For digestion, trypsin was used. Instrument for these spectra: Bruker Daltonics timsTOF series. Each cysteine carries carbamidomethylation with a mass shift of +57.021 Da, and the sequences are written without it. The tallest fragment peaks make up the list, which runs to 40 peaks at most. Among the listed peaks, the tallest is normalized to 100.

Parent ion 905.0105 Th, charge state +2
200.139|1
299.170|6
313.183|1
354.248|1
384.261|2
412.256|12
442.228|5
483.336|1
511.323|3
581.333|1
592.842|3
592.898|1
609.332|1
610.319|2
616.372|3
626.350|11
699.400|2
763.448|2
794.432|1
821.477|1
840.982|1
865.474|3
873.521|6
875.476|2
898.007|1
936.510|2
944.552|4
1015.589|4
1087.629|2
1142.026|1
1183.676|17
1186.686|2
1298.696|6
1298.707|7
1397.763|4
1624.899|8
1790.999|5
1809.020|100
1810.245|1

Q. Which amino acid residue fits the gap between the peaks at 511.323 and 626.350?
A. Between the peaks lies a gap of 115.027, matching aspartate (D), for which the residue mass is 115.027.

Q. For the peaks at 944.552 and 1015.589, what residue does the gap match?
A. The distance between the peaks is 71.037, which fits the residue mass of alanine (A), 71.037.

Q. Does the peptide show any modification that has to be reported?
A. None to report.

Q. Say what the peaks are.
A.
616.372,y5
873.521,y8 +GTV
944.552,y9 +A
1015.589,y10 +A
1183.676,y12 +PA
1298.707,y13 +D
1397.763,y14 +V
699.400,y14^2
1624.899,y16 +NL
299.170,b3 +AIN
412.256,b4 +L
511.323,b5 +V
626.350,b6 +D
794.432,b8 +PA
865.474,b9 +A
936.510,b10 +A
609.332,b6-NH3
384.261,a4
1809.020,parent
442.228,int. NLVD

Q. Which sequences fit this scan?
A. AINLVDPAAAGTVIEKAR (0.99)

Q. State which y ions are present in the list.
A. y5, y8, y9, y10, y12, y13, y14 and y16.

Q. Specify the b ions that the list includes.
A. b3, b4, b5, b6, b8, b9 and b10.

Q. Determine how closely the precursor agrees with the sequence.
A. The mass error is -5.1 ppm, as the calculated m/z is 905.0151.